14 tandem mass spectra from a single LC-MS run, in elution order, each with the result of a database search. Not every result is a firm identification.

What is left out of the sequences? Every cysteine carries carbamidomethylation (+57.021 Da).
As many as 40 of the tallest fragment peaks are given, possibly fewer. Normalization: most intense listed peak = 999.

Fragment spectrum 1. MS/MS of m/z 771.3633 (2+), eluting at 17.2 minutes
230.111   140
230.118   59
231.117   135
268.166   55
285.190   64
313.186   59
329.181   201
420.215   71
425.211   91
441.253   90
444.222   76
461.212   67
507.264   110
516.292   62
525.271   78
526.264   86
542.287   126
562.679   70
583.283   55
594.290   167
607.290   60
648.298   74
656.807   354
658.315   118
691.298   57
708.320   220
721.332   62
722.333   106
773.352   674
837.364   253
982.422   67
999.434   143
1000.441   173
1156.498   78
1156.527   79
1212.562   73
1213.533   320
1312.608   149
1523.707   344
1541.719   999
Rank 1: TQVGGVYQ[Deamidated]NSSSTGR
How sure: 98%
Runners-up: none close
Marked peaks: p 1541.72, y13 2+ 656.81, y12 1213.53, y8 837.36, y7 708.32, b3 329.18, y9 1000.44, y6 594.29, y13 1312.61, b2 230.11, b6 542.29, b5-H2O 425.21, y11 1156.53, b6-NH3 525.27, y13-NH3 2+ 648.30, y4 420.22, y9-H2O 982.42, int VGGV 313.19, y7-NH3 691.30

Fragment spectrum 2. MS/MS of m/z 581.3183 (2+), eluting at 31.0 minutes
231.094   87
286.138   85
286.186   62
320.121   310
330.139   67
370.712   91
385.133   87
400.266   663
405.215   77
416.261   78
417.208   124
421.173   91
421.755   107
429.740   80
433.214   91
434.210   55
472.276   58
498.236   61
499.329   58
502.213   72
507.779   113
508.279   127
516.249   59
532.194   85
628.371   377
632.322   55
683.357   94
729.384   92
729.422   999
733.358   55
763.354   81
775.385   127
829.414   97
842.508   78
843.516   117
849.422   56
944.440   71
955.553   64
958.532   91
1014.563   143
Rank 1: FGDITEVPKR
How sure: 99%
Runners-up: none close
Marked peaks: y6 729.42, y3 400.27, y5 628.37, b3 320.12, y9 1014.56, y9 2+ 13C 508.28, y9 2+ 507.78, y7 2+ 421.76, b4 433.21, int TE 231.09, int GDI 286.14, y7 842.51, y2-NH3 286.19, b5-H2O 516.25, y4 499.33

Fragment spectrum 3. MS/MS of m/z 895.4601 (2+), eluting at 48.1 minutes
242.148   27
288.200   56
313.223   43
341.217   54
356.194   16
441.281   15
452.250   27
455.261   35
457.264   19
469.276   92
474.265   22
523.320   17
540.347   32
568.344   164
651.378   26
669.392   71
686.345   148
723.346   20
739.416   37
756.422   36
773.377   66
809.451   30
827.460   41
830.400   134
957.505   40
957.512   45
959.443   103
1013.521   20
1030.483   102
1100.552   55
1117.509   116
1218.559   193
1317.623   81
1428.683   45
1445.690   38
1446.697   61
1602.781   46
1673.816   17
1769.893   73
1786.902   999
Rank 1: IAGVQVTSTEGSPDADIK picked at isotope +2
How sure: 85%
Runners-up: anything else (prob. 15%)
Marked peaks: b6 568.34, b5 469.28, b7 669.39, b4 341.22, a4 313.22, b8 756.42, a6 540.35, b3 242.15, b5-NH3 452.25, b7-H2O 651.38, a5 441.28

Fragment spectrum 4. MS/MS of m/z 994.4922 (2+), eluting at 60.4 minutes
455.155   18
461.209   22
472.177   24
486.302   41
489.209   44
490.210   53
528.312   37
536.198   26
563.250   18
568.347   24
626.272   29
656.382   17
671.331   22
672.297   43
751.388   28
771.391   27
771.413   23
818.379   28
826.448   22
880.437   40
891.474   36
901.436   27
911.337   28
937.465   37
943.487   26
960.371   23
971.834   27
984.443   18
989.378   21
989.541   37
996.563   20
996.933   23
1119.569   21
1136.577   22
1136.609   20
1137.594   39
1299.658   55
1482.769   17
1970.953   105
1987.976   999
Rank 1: NNPYSIYFVTDQN[Deamidated]GKVK
How sure: 45%
Runners-up: NNPYSIYFVTDQ[Deamidated]NGKVK (prob. 20%); anything else (prob. 35%)
Same sequence; the site is what is uncertain.
Marked peaks, assuming the first: p 1987.98, y11 1299.66, b4 489.21, b6-NH3 672.30, y15 2+ 880.44, y16 2+ 937.47, y9 989.54, y7-H2O 771.39, b4-NH3 472.18, y10-NH3 1119.57, y10 1136.61, y13-NH3 1482.77

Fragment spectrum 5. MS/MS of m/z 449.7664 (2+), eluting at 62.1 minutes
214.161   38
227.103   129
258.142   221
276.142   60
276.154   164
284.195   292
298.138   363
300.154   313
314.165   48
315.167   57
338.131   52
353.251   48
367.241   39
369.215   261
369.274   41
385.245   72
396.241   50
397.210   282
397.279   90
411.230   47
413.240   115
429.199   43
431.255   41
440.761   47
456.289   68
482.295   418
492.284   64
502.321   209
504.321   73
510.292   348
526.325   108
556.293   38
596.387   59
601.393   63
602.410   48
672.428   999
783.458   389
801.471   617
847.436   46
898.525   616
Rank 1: PEAVLIEK
How sure: 99%
Runners-up: none close
Marked peaks: y6 672.43, y7 801.47, p 898.53, a5 482.30, y7-H2O 783.46, b3 298.14, b5 510.29, int EAV 300.15, int AVL 284.20, b4 397.21, a4 369.22, y2-H2O 258.14, y4 502.32, y2 276.15, b2 227.10, int EAVL 413.24, int AVLI 397.28, b5-H2O 492.28, y5 601.39, p-H2O 2+ 440.76

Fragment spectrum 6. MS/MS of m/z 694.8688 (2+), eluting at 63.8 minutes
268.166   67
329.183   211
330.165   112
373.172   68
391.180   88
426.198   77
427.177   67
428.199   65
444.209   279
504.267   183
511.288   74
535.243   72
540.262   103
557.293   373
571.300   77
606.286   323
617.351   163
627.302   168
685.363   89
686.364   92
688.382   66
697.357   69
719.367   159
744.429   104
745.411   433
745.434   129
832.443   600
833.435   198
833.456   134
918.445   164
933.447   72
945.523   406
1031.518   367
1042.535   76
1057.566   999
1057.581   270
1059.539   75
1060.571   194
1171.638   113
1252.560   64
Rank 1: TDLNLSGALIQ[Deamidated]DK
How sure: 98%
Runners-up: none close
Marked peaks: y8 832.44, y7 745.41, y9 945.52, b5 557.29, b4 444.21, int LSGA 329.18, y4 504.27, b6-NH3 627.30, y5 617.35, b3 330.17, b5-NH3 540.26, y3 391.18, b4-H2O 426.20, y10-NH3 1042.54, y3-H2O 373.17, b4-NH3 427.18, y6 688.38

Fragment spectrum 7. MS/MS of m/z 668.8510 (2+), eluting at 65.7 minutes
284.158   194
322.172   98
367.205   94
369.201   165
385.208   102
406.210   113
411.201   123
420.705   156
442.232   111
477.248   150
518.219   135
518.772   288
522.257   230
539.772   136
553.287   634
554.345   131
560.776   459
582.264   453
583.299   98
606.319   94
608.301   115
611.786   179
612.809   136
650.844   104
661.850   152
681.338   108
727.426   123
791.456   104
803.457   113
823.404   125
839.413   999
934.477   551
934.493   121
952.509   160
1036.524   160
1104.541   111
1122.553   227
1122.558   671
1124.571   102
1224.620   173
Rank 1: LTST[Dehydrated]ITGVEMFR
How sure: 30%
Runners-up: LTS[Dehydrated]TITGVEMFR (prob. 15%); LTSTIT[Dehydrated]GVEMFR (prob. 10%); anything else (prob. 45%)
Same sequence; the site is what is uncertain.
Marked peaks, assuming the first: y7 839.41, y10 1122.56, y8-H2O 934.48, y4 582.26, b3-H2O 284.16, y8 952.51, y7-H2O 2+ 411.20, y10-H2O 1104.54, y5 681.34, b4 385.21, b4-H2O 367.21

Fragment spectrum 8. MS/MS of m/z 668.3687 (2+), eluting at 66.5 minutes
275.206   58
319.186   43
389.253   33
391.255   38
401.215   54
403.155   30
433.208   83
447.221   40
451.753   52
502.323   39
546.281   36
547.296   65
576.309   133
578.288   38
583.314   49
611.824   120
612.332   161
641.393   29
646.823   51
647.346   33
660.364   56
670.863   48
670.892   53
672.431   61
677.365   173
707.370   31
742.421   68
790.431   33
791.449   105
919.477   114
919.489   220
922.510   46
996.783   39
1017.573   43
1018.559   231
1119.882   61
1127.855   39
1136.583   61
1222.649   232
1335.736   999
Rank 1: IGFVQ[Deamidated]LTWDKK
How sure: 99%
Runners-up: none close
Marked peaks: y10 1222.65, y8 1018.56, y7 919.49, y5 677.37, y4 576.31, y10 2+ 611.82, int GFVQ[Deamidated] 433.21, b7-H2O 742.42, y2 275.21, int LTW 401.22, y9 2+ 583.31, y6 790.43

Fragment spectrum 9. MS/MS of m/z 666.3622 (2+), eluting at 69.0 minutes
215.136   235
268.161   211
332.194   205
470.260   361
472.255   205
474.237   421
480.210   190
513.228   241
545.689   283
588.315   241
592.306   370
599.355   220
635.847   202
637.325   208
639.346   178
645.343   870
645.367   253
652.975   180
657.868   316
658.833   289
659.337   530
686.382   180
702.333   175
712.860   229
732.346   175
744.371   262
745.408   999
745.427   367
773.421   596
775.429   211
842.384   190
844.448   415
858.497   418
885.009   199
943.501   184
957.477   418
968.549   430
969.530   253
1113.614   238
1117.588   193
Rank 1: LTMQIVQELQ[Deamidated]K
How sure: 55%
Runners-up: LTMQIVQ[Deamidated]ELQK (prob. 30%); anything else (prob. 15%)
Same sequence; the site is what is uncertain.
Marked peaks, assuming the first: y6 745.41, y8-H2O 968.55, b4 474.24, y7 858.50, int IVQE 470.26, y8-NH3 969.53, b2 215.14, int MQIV 472.26, y9 1117.59, b8 943.50, b6 686.38

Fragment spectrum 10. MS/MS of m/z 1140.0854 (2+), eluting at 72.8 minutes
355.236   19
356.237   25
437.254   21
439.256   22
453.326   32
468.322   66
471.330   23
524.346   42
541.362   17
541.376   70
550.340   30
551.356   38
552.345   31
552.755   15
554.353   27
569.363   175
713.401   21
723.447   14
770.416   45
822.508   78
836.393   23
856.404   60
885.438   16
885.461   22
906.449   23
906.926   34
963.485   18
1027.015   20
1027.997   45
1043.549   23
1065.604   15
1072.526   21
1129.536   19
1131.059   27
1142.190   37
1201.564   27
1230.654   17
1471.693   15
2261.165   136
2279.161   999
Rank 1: LLQLTPGVQNSGDAN[Deamidated]GYLYVR
How sure: 65%
Runners-up: LLQLTPGVQN[Deamidated]SGDANGYLYVR (prob. 20%); LLQLTPGVQ[Deamidated]NSGDANGYLYVR (prob. 10%)
Same sequence; the site is what is uncertain.
Marked peaks, assuming the first: b5 569.36, b8 822.51, a5 541.38, b4 468.32, y6 770.42, b5-H2O 551.36, b5-NH3 552.35, y4 550.34, y17 2+ 906.45, y3 437.25, y5 713.40, y19 2+ 1027.02, b3 355.24, y7 885.44, b7 723.45

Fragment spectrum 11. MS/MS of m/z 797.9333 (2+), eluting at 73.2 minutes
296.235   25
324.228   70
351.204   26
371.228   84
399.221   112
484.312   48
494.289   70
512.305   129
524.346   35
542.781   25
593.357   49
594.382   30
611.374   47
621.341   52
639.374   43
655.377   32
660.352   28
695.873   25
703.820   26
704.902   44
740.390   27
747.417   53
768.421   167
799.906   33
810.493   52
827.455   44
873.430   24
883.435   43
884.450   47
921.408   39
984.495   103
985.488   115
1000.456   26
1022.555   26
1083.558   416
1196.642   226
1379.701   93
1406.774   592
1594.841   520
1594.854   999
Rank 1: TSPLIVTDFFGNKR
How sure: 99%
Runners-up: none close
Marked peaks: p 1594.85, y12 1406.77, y9 1083.56, y10 1196.64, y6 768.42, b5 512.31, b4 399.22, y8 984.50, a4 371.23, int PLI 324.23, b5-H2O 494.29, y13 2+ 747.42, y5 621.34, b6-H2O 593.36, a5 484.31, b6 611.37, b8 827.46, int PLIVTD 639.37, y7 883.44, int PLIVT 524.35, y11 2+ 655.38

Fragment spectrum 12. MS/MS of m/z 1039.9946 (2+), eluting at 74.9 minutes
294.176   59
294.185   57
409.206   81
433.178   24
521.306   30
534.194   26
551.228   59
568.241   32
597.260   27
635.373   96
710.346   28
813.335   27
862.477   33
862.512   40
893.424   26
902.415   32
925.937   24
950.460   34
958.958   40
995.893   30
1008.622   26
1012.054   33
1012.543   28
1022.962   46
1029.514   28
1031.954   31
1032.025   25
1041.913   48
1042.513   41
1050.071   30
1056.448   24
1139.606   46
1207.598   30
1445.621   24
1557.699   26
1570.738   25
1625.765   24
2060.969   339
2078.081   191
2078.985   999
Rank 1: YNGNFSEQNYNLLLN[Deamidated]FK
How sure: 85%
Runners-up: anything else (prob. 15%)
Marked peaks: p 2078.99, y5 635.37, y3 409.21, y2 294.19, y9 1139.61, y7 862.51, b13 1557.70

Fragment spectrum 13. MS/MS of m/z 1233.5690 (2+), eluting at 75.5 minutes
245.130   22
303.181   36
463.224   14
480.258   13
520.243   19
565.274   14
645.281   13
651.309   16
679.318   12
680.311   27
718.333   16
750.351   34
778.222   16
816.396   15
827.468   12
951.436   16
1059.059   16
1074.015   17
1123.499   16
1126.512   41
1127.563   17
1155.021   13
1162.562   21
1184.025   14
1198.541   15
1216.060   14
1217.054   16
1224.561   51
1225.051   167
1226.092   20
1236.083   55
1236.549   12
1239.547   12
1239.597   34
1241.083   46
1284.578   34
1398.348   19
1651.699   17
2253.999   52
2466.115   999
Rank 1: VNFFGNAGNNFGTYFNN[Deamidated]GNIQR
How sure: 65%
Runners-up: VNFFGNAGNNFGTYFN[Deamidated]NGNIQR (prob. 10%); VNFFGNAGNNFGTYFNNGN[Deamidated]IQR (prob. 10%); anything else (prob. 15%)
Same sequence; the site is what is uncertain.
Marked peaks, assuming the first: p 2466.12, p-NH3 2+ 1225.05, p-H2O 2+ 1224.56, y9 1126.51, y2 303.18, b7 750.35, y11 1284.58, y17 2+ 951.44, y7 816.40, b5 565.27, y21 2+ 1184.03, b6 679.32, b12 1239.55

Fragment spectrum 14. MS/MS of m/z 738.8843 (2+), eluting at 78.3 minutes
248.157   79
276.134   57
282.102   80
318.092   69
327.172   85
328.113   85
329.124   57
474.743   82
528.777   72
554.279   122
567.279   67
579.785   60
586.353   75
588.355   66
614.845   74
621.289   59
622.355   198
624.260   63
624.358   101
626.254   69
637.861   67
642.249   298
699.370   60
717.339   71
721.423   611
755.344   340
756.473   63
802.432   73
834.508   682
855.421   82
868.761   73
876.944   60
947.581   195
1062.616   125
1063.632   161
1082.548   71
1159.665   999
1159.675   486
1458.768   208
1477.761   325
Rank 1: SDN[Deamidated]PDLLVNIFTK
How sure: 95%
Runners-up: none close
Marked peaks: y7 834.51, y6 721.42, y10 1159.68, y5 622.36, y8 947.58, y9 1062.62, int DN[Deamidated]P 328.11, b8 855.42, y2 248.16, b10 1082.55, b3 318.09, y11 2+ 637.86

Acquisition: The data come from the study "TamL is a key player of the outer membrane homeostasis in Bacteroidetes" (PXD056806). organism=Flavobacterium johnsoniae. Recorded for this sample: medium: CYE medium. Digestion protease: trypsin. Spectra from timsTOF Pro.